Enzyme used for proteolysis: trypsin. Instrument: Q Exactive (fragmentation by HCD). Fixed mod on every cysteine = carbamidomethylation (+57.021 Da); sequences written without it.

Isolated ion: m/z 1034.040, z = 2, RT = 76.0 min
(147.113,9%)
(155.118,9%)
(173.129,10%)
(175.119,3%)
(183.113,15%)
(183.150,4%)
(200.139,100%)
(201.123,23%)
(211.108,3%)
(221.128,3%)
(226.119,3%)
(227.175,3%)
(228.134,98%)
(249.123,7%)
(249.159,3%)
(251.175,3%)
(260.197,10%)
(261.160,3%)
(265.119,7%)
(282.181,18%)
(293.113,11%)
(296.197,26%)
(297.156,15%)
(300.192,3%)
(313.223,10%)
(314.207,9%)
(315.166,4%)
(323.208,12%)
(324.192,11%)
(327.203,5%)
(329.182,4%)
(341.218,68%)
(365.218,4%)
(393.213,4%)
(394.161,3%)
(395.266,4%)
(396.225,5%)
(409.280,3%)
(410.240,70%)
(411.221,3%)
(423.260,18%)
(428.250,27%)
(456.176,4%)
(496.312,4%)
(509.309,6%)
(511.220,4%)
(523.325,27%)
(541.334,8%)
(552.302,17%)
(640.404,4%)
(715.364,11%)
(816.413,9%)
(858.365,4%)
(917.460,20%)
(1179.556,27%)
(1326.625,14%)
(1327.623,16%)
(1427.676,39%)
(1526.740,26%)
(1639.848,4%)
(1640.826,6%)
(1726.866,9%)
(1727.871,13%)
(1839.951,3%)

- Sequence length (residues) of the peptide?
  17 residues.

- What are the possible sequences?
  1. NLLSIVTFFDTTYEYLK - 0.99

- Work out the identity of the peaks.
  200.139 [a2], 228.134 [b2], 410.240 [b4-H2O], 341.218 [b3], 1427.676 [y11], 428.250 [b4], 1179.556 [y9], 523.325 [b5-H2O], 296.197 [int(LLS-H2O)], 1526.740 [y12], 201.123 [int(LS)], 917.460 [y7], 282.181 [int(SIV-H2O)], 423.260 [y3], 552.302 [y4], 1327.623 [y10 13C], 183.113 [int(LS-H2O)], 1326.625 [y10], 1727.871 [y14 13C], 323.208 [b3-H2O], 293.113 [int(YE)], 324.192 [b3-NH3], 715.364 [y5], 260.197 [y2], 313.223 [a3], 173.129 [int(LS-CO)], 314.207 [int(LLS)], 1726.866 [y14], 816.413 [y6], 147.113 [y1], 541.334 [b5], 249.123 [int(TF)], 265.119 [int(TY)], 511.220 [int(TFFD)], 456.176 [int(YEY)], 640.404 [b6], 394.161 [int(TYE)], 221.128 [int(TF-CO)], 211.108 [b2-NH3], 1839.951 [y15], 300.192 [int(SIV)], 411.221 [b4-NH3], 227.175 [int(LL)]

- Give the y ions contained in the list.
  y1, y2, y3, y4, y5, y6, y7, y9, y10, y11, y12, y14 and y15.

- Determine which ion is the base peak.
  At m/z 200.139 the ion is a2, which denotes the first 2 residues (NL), charge 1+, minus CO.

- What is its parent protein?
  Peptidase, S24-like (VSAL_p320_13, B6ET56), residues 47 to 63.